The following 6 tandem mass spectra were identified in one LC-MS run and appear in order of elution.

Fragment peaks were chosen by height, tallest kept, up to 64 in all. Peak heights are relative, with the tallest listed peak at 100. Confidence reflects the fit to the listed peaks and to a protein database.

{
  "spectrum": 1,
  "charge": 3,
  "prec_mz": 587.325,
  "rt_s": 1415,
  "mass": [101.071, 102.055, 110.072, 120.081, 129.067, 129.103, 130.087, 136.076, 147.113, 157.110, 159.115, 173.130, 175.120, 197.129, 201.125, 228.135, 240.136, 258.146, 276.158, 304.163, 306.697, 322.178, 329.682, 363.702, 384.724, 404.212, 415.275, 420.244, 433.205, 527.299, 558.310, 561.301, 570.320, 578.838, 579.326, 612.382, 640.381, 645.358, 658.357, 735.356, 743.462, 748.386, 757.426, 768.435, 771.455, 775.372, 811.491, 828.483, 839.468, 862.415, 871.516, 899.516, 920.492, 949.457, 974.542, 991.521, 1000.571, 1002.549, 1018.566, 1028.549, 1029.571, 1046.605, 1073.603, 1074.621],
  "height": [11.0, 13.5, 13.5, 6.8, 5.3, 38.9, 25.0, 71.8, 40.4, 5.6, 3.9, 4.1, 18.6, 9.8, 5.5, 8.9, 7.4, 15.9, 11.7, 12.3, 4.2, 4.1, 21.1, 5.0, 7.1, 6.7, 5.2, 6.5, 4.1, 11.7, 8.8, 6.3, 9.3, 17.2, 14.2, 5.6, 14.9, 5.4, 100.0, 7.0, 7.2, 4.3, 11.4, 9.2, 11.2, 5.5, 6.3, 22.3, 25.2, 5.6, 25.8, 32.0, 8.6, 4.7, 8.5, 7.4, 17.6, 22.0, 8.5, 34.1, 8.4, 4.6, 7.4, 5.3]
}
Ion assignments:
101.071,imm. Q
102.055,imm. E
136.076,imm. Y
157.110,y1-H2O
175.120,y1
304.163,y2
329.682,y5^2
384.724,b6^2
420.244,b7^2
433.205,y3
527.299,b4
561.301,y4
612.382,a5
640.381,b5
658.357,y5
757.426,y6
768.435,b6
839.468,b7
920.492,y7
974.542,a8
991.521,y8
1002.549,b8
Best hit: IREQIQAYVPKEER selected as M+1
Match confidence: 0.99

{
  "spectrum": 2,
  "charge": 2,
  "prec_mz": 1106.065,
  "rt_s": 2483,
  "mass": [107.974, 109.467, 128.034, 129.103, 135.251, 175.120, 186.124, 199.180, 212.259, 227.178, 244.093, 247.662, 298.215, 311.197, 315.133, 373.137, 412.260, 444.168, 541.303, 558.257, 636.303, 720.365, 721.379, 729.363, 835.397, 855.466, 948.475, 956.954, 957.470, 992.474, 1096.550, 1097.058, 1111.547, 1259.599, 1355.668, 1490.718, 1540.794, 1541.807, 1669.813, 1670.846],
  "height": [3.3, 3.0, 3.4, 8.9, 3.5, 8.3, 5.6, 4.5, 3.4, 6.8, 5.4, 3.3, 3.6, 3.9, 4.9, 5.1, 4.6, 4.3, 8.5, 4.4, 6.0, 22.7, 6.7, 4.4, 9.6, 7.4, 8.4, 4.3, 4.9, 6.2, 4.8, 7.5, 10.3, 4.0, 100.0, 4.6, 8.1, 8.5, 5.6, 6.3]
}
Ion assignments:
175.120,y1
186.124,int(GK)
199.180,a2
227.178,b2
244.093,int(NE)
298.215,b3
315.133,int(ANE)
373.137,int(NEE)
412.260,b4
541.303,b5
636.303,int(PFYLD)
720.365,y7
835.397,y8
855.466,b8
948.475,y9
956.954,y17^2
992.474,y18^2
1096.550,precursor-H2O^2
1097.058,precursor-NH3^2
1111.547,y10
1355.668,y12
1540.794,y14
1541.807,y14 13C
1669.813,y15
Best hit: ILANEEGKPFYLDANSATTR selected as M+1
Match confidence: 0.99

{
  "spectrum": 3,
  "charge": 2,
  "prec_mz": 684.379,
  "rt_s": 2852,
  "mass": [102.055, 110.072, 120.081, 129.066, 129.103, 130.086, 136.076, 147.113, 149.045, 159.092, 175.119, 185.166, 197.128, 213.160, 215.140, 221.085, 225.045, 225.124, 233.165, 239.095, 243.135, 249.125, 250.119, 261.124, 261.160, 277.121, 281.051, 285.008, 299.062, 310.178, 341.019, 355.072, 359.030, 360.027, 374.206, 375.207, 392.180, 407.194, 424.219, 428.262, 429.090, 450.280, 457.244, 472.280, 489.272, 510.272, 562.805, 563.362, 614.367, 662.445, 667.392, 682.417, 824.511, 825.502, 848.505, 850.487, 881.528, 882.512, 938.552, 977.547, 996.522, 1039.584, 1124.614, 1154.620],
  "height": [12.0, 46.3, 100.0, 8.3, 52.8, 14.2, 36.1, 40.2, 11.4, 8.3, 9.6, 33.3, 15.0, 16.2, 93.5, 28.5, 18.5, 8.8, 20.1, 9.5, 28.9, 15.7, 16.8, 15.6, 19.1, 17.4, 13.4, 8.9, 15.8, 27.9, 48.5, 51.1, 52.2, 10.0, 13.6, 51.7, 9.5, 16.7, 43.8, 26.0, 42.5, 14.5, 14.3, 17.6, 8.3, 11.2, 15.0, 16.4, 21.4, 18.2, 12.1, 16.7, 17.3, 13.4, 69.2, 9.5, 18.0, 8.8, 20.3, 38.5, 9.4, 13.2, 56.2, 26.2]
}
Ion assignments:
102.055,a1
120.081,imm. F
129.103,y1-H2O
130.086,y1-NH3
147.113,y1
215.140,a2
225.124,b2-H2O
243.135,b2
450.280,y3
489.272,y8^2
562.805,y9^2
563.362,y4
662.445,y5
848.505,y7
977.547,y8
1124.614,y9
Best hit: EIFEGEVIFRK selected as M+1
Match confidence: 0.99

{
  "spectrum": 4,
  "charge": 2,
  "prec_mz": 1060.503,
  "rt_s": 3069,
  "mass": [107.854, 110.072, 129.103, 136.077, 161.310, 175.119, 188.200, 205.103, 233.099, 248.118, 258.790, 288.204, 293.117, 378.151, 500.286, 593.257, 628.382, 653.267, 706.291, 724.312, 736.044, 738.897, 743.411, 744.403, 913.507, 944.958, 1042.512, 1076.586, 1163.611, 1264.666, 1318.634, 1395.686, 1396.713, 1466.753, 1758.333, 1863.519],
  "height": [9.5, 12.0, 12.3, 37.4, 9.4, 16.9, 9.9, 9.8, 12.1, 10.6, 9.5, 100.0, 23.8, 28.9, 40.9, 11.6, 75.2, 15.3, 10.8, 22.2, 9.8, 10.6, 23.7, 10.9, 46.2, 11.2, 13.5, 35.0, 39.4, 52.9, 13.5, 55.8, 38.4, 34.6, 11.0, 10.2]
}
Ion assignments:
136.077,imm. Y
175.119,y1
205.103,a2
233.099,b2
288.204,y2
293.117,int(YE)
378.151,b3-H2O
500.286,y4
628.382,y5
653.267,b5
706.291,b6-H2O
724.312,b6
743.411,y6
913.507,y8
1076.586,y9
1163.611,y10
1264.666,y11
1395.686,y12
1466.753,y13
Best hit: MTYEQAMTSYGIDKPDLR selected as M+1
Match confidence: 0.99

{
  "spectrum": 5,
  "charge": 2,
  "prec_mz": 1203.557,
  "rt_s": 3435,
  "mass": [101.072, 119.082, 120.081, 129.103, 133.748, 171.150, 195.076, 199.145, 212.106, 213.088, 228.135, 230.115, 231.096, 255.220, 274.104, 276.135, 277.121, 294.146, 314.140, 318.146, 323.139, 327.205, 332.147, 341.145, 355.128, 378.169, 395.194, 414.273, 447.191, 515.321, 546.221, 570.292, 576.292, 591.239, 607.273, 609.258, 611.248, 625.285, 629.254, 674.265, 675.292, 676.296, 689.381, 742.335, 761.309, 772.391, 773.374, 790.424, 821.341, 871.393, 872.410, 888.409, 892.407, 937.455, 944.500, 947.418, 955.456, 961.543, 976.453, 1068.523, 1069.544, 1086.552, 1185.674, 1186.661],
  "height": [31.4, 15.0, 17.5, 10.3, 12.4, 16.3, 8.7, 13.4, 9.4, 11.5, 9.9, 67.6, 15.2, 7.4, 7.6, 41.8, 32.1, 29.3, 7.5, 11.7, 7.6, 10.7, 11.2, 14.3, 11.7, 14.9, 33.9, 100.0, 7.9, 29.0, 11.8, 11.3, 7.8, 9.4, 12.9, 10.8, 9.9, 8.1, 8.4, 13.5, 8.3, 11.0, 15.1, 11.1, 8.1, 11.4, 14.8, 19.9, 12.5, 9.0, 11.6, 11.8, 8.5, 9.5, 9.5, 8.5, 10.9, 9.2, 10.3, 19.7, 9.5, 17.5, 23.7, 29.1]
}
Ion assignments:
101.072,imm. Q
120.081,imm. F
171.150,a2
199.145,b2
274.104,int(SGE)
276.135,y2-H2O
277.121,y2-NH3
294.146,y2
327.205,b3
332.147,int(TET)
378.169,y3-NH3
395.194,y3
570.292,b6
607.273,y5-H2O
625.285,y5
872.410,b9
955.456,b10-H2O
1086.552,b11
Best hit: VVQN[Deamidated]GASSQTLSTSGESFTETQF
Match confidence: 0.85

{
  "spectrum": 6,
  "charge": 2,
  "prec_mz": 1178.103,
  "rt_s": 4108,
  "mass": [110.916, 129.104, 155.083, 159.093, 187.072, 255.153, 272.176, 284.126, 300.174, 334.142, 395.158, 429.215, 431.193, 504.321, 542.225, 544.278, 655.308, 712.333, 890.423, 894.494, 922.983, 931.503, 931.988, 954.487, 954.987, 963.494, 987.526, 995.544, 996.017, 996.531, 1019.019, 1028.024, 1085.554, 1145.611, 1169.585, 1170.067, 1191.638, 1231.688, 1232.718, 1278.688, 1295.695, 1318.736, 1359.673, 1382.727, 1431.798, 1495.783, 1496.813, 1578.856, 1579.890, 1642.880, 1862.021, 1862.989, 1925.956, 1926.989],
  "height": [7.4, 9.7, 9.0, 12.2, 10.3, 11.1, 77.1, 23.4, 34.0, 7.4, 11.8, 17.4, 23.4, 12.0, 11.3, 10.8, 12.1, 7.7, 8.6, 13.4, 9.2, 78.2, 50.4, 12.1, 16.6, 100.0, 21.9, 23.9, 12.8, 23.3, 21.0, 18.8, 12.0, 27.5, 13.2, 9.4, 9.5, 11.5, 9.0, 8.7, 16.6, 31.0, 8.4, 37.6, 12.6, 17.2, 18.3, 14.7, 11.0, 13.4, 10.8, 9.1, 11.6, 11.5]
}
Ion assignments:
129.104,y1-H2O
155.083,int(PG)
159.093,imm. W
187.072,int(GE)
272.176,a2
284.126,int(EPG)
300.174,b2
334.142,int(GEF)
429.215,b3
431.193,int(PGEF)
504.321,y4
544.278,int(PGEFL)
712.333,b6
894.494,y7
931.503,y17-CH4SO^2
954.487,b8-H2O
954.987,y17-NH3^2
963.494,y17^2
995.544,y8
996.017,y18-CH4SO^2
1019.019,y18-H2O^2
1028.024,y18^2
1145.611,precursor-CH4SO^2
1191.638,y10-NH3
1231.688,y11-CH4SO
1295.695,y11
1359.673,b12
1382.727,y12
1431.798,y13-CH4SO
1495.783,y13
1642.880,y14
1925.956,y17
Best hit: WIEPGEFLSSNVTSM[Oxidation]RPIFK selected as M+1
Match confidence: 0.90

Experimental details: This one is from Saccharomyces cerevisiae. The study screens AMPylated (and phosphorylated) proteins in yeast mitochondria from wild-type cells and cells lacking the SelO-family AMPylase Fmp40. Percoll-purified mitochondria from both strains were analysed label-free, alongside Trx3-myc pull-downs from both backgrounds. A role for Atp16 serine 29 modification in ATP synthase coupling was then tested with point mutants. Experimental condition: material: mitochondria; genotype: fmp40 deletion; method: Orbitrap Exploris 480, DDA positive mode. Digestion: trypsin. Fragmentation method: HCD.